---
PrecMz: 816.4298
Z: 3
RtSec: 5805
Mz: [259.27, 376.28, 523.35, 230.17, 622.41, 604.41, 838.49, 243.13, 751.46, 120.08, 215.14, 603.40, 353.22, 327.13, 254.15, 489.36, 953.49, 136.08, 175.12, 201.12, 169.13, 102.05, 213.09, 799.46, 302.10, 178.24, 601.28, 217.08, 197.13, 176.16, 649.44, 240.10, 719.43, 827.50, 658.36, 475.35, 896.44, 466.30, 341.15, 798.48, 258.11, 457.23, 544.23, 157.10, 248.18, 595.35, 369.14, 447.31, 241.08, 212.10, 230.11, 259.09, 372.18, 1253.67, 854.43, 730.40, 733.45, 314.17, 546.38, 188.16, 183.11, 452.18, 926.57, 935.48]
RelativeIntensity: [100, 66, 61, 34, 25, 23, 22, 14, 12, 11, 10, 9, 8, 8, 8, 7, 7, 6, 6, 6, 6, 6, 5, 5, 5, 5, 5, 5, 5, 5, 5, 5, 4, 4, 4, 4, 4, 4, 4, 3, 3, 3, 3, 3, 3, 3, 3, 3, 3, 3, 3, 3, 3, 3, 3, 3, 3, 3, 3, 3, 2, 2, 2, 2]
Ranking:
* IEEQTPVGVLEADDLSEVFK[+229.1629] | near certain
Theoretical neutral mass: 2446.2682 Da | Intensity explained: 63% | Bonds covered: 10 of 19
Ions assigned: y1 (376.28); y2 (523.35); y3 (622.41); y4 (751.46); y5 (838.49); b2 (243.13); b3 (372.18); b5 (601.28); b8 (854.43); b9 (953.49); y3-H2O (604.41); y4-H2O (733.45); b9-H2O (935.48); a2 (215.14); int. VG (157.10); int. PV-CO (169.13); int. LS-H2O (183.11); int. PV (197.13); int. LS (201.12); int. QT-H2O (212.10); int. SE (217.08); int. QT (230.11); int. EQ-H2O (240.10); int. EE-H2O (241.08); int. PVG (254.15); int. EQ (258.11); int. EE (259.09); int. ADD (302.10); int. LEA (314.17); int. PVGV (353.22); int. PVGVL (466.30); int. PVGVLE (595.35); immonium E (102.05); immonium F (120.08); whole tag (230.17)

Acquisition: The origin of the sample is Bacillus subtilis PY79. Recorded for this sample: strain: PY79; material: mature spores; extract: high pH reversed-phase peptide fraction; fraction: 1. Peptides were produced with trypsin as the protease. Recorded on Orbitrap Fusion.